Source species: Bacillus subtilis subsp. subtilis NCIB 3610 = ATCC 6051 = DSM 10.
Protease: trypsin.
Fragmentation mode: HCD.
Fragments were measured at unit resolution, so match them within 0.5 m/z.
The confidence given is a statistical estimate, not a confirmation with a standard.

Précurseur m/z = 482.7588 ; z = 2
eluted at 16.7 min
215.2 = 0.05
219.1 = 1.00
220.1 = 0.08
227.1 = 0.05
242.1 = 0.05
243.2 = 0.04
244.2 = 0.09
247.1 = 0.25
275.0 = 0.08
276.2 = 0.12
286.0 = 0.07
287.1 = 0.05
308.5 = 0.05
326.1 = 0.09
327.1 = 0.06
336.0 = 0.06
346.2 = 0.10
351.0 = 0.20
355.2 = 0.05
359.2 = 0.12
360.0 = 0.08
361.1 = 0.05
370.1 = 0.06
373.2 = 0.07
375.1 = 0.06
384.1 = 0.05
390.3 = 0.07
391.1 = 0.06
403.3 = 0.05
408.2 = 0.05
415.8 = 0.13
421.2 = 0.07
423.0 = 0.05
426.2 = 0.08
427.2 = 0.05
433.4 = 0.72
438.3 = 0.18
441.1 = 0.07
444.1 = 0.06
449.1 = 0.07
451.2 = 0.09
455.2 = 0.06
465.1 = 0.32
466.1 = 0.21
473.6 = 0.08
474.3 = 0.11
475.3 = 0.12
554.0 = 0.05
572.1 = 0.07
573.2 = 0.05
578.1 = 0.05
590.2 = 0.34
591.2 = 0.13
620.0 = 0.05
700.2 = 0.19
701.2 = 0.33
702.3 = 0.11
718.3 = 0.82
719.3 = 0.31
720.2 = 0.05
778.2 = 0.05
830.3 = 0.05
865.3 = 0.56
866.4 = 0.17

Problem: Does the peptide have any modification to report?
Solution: None to report.

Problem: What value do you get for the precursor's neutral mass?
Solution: 963.503 Da, the result of (m/z minus 1.00728) times 2.

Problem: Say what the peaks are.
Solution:
m/z 219.1: a2
m/z 247.1: b2
m/z 275.0: y2
m/z 346.2: y3
m/z 375.1: b3
m/z 433.4: y7²⁺
m/z 473.6: p-H2O²⁺
m/z 475.3: y4
m/z 590.2: y5
m/z 591.2: y5+i
m/z 700.2: y6-H2O
m/z 701.2: y6-NH3
m/z 702.3: y6-NH3+i
m/z 718.3: y6
m/z 719.3: y6+i
m/z 865.3: y7
m/z 866.4: y7+i

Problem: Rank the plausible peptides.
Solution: VFQDEAKK
Match confidence: confident, 99%